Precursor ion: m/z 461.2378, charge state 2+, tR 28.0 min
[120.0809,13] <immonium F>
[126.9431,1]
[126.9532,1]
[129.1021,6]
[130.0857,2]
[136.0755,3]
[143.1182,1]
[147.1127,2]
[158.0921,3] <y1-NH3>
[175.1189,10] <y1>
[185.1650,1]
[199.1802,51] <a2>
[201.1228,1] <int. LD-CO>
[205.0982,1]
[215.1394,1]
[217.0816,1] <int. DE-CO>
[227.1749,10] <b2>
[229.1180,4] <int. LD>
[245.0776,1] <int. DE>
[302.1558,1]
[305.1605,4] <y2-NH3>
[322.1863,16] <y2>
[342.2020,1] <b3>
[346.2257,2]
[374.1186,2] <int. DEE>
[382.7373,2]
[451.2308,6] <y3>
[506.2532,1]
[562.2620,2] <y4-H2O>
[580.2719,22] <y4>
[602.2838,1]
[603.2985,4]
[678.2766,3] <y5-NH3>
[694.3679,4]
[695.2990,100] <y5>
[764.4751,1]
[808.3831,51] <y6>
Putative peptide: ILDEEFR
ID confidence: 50%
Next best: LLDEEFR (50%)
I/L variants: identical fragment masses.

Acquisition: Digestion protease: trypsin. Fragmentation: HCD.